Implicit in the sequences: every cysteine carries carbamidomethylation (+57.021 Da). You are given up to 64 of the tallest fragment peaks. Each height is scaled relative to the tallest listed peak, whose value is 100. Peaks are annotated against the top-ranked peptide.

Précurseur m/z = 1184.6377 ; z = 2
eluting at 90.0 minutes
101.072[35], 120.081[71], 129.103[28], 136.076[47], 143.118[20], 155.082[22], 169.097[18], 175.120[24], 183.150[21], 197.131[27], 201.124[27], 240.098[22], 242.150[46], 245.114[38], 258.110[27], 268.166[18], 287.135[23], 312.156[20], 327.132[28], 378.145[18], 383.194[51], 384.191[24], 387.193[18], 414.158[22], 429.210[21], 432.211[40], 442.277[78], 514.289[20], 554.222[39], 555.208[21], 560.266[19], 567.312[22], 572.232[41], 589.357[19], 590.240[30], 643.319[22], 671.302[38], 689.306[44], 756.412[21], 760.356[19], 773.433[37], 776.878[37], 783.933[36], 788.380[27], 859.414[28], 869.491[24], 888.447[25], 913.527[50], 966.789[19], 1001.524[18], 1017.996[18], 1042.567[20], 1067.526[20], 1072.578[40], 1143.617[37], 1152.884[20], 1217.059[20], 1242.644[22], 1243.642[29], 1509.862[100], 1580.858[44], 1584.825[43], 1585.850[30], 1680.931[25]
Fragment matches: 589.357 y5, 913.527 y8 +PVQ, 1042.567 y9 +E, 1143.617 y10 +T, 1509.862 y14, 1580.858 y15 +A, 258.110 b2 +EQ, 590.240 b6, 689.306 b7 +V, 788.380 b8 +V, 859.414 b9 +A, 129.103 y1-H2O, 240.098 b2-H2O, 327.132 b3-H2O, 414.158 b4-H2O, 572.232 b6-H2O, 671.302 b7-H2O, 268.166 VAP internal, 567.312 PVQEL internal, 101.072 imm(Q)
Putative IDs:
1) EQSSSAVVAPVAVTEPVQELLSK 0.90
PTMs: none | Calculated mass: 2367.2533 Da | Mass error: +3.2 ppm | Intensity explained: 35% | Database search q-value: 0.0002 | Protein: C2H2-type domain-containing protein (AXG93_2294s1380, A0A176WEI8) | Position in protein: 880-902 | Organism: Marchantia polymorpha | Precursor neutral mass: 2367.261 Da

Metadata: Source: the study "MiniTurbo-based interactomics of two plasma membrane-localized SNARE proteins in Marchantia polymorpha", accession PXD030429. The sample originates from Marchantia polymorpha. Digestion protease: trypsin. For these measurements the instrument was Q Exactive and fragmentation was done by HCD.